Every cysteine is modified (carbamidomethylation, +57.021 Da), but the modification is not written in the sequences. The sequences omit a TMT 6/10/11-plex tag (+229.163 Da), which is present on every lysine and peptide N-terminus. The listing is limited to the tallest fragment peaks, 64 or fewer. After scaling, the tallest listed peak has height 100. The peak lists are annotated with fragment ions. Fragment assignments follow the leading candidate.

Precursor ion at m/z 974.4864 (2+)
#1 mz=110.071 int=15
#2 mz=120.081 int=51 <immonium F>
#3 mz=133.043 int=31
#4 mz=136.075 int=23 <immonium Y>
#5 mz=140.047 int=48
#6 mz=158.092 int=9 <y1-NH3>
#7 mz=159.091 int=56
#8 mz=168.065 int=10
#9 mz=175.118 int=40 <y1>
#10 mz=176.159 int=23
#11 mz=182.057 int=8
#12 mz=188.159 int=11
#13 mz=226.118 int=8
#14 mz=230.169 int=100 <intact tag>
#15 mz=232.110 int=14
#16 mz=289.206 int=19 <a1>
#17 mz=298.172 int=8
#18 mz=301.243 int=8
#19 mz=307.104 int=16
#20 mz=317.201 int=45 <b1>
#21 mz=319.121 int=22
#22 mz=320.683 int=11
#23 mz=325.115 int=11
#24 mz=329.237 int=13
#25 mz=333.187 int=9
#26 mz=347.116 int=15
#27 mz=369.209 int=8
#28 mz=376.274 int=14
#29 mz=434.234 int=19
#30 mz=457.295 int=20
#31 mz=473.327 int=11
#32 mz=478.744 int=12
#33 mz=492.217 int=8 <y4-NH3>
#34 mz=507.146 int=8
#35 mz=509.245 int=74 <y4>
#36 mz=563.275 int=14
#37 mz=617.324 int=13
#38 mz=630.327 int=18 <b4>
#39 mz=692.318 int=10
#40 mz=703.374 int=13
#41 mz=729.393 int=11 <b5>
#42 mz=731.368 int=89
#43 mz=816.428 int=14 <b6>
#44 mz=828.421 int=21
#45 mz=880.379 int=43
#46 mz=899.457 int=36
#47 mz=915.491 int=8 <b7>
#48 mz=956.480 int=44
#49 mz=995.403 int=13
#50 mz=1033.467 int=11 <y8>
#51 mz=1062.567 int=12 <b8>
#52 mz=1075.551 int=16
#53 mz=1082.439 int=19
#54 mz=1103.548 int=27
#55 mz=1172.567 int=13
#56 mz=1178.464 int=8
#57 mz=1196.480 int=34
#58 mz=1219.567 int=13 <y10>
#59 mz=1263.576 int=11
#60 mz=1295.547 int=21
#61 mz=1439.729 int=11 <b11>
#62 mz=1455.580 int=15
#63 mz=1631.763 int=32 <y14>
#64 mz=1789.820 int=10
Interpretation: SPSEVSVFYVDYGNR [99%]
Modified residues: only the fixed ones; Elemental formula: C85[13C]4H131N20[15N]O28; Theoretical neutral mass: 1946.9577 Da; Error: +0.3 ppm; Backbone bonds with an ion: 8 of 14; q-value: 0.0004; Residues whose order the peaks leave open: P2-E4, Y9-D11, Y12-N14

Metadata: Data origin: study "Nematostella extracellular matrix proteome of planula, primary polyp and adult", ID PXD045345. Biological source: Nematostella vectensis. Recorded for this sample: material: decellularized mesoglea (extracellular matrix). Proteins were subjected to digestion with trypsin. Measurements were performed with Q Exactive as the instrument.